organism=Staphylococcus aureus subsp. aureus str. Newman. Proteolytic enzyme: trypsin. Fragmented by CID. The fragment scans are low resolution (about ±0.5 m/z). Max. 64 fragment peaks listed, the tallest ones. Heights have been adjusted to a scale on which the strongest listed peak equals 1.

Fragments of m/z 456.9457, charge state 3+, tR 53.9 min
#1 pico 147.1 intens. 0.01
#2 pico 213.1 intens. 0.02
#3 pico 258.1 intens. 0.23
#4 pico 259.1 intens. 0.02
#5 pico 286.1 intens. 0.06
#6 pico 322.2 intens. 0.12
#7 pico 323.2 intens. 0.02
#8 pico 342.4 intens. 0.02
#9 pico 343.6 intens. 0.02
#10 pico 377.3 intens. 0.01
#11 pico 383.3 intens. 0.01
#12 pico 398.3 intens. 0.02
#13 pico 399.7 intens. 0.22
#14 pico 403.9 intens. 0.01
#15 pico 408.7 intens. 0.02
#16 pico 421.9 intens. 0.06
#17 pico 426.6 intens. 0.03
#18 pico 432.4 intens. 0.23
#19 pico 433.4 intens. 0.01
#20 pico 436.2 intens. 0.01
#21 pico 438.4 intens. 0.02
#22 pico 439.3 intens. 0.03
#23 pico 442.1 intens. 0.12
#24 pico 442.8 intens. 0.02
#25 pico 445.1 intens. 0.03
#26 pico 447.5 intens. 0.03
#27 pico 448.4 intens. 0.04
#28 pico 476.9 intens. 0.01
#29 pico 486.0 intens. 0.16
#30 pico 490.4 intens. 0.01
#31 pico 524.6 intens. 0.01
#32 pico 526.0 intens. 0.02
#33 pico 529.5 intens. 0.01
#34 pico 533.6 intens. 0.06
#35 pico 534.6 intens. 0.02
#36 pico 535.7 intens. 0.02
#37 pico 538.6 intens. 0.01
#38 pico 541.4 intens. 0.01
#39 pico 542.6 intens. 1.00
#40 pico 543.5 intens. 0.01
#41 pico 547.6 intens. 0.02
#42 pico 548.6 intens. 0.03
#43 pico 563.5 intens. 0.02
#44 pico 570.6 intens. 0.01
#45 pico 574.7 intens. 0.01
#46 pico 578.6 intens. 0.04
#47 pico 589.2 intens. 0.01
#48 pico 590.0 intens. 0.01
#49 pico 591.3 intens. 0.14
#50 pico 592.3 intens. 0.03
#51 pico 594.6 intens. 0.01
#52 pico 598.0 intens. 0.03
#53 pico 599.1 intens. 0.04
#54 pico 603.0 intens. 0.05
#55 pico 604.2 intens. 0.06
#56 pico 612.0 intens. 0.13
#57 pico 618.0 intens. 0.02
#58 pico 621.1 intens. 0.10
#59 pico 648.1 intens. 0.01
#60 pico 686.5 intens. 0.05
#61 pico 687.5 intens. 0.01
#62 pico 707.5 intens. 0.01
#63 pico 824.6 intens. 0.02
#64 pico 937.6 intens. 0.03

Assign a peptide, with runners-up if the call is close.
* (+57.02)-DILKRPVITEK, strong, 85%

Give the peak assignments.
y6 (686.5), y7^2+ (421.9), y8^2+ (486.0), y9^2+ (542.6), y10^2+ (599.1), y10^3+ (399.7), b2 (286.1), b5^2+ (342.4), b9^2+ (547.6), b10^2+ (612.0), y9-H2O^2+ (533.6), b10-H2O^2+ (603.0), a2 or y2-H2O (258.1), y6 13C (687.5)

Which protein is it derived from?
Large ribosomal subunit protein uL23 (rplW, A6QJ90), residues 5 to 15.

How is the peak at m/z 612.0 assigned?
The peak at m/z 612.0 is assigned to b10^2+, which represents the first 10 residues (DILKRPVITE), charge 2+.

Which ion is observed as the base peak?
m/z 542.6: y9^2+, the last 9 residues (LKRPVITEK), charge 2+.